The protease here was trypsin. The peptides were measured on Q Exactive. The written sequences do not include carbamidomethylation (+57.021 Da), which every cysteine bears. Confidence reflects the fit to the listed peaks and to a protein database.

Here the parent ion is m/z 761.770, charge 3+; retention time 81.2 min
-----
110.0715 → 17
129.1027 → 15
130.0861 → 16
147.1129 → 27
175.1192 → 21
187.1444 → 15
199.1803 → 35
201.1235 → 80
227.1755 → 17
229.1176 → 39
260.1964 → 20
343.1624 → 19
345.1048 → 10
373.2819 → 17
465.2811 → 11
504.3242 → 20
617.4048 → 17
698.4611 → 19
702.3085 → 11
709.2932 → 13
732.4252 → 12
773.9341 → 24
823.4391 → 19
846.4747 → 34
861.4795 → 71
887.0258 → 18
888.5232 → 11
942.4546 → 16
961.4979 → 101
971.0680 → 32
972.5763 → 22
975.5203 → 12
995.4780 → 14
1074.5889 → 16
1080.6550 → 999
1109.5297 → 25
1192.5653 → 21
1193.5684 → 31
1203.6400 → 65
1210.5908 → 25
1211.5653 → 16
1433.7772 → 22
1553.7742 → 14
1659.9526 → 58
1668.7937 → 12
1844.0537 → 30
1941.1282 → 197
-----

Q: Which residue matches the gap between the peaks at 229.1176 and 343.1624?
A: Taking the difference yields 114.0448, in agreement with asparagine (N), residue mass 114.0429.

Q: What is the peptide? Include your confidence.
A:
#1 DLNPALLLHTDPREPILSIR	90%

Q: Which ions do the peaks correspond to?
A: {"110.0715": "Imm-H", "175.1192": "y1", "199.1803": "internal-LL-CO", "201.1235": "a2", "227.1755": "internal-LL", "229.1176": "b2", "343.1624": "b3", "465.2811": "internal-LLHT", "698.4611": "y6", "773.9341": "y13 2+", "887.0258": "y15 2+", "971.0680": "y17 2+", "1080.6550": "y9", "1203.6400": "b11", "1433.7772": "y12", "1659.9526": "y14", "1844.0537": "y16", "1941.1282": "y17"}

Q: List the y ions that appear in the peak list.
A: y1, y6, y9, y12, y13, y14, y15, y16 and y17.

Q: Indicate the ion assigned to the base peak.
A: mz=1080.6550; ion=y9; description=the last 9 residues (PREPILSIR), charge 1+

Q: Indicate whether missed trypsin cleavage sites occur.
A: 1; cleavage was missed after R13.

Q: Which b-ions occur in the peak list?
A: b2, b3 and b11.